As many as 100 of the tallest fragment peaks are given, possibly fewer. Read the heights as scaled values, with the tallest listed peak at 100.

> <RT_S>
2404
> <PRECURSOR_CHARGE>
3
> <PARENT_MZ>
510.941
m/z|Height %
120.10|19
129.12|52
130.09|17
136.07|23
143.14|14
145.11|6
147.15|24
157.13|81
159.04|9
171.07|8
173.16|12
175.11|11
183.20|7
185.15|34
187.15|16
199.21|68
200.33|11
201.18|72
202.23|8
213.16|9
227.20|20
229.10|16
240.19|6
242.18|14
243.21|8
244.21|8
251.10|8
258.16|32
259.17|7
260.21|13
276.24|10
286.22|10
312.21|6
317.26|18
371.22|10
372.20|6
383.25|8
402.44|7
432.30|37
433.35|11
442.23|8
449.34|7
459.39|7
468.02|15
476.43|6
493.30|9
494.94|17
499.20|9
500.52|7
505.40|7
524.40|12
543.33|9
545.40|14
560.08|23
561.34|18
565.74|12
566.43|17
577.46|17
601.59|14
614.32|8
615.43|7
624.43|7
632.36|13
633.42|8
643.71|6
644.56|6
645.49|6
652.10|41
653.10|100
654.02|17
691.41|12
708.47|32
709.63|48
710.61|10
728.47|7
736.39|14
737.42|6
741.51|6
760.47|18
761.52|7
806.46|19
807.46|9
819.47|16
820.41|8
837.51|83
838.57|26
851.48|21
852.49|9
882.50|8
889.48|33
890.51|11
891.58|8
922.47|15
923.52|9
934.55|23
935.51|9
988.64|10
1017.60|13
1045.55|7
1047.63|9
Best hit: DLTALKEQAEGVTR (99%)
Modified residues: none
Explained intensity: 29%
Backbone bonds with an ion: 12 of 13
Protein match: Endoplasmic reticulum transmembrane protein (A0A913XFW5)
Residues: 206-219
Protein's organism: Exaiptasia diaphana
Precursor neutral mass: 1529.801 Da
Order not shown by the fragments: G11-V12
Peak labels: {"157.13": "y1-H2O", "175.11": "y1", "201.18": "a2", "229.10": "b2", "276.24": "y2", "312.21": "b3-H2O", "383.25": "b4-H2O", "432.30": "y4", "433.35": "y4+i", "543.33": "y5-H2O", "561.34": "y5", "565.74": "y10^2", "601.59": "y11^2", "614.32": "y6-H2O or a6", "624.43": "b6-H2O", "632.36": "y6", "652.10": "y12^2", "708.47": "y13^2", "760.47": "y7", "761.52": "y7+i", "882.50": "b8-NH3", "889.48": "y8", "890.51": "y8+i", "1017.60": "y9"}

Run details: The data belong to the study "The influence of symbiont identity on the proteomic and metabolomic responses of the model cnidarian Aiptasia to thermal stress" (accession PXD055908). The material is from Exaiptasia diaphana. Experimental condition: material: host tissue fraction (symbionts removed). The proteins underwent trypsin digestion. Instrument and fragmentation method: Orbitrap Fusion Lumos, HCD. Fragment tolerance: 0.5 m/z.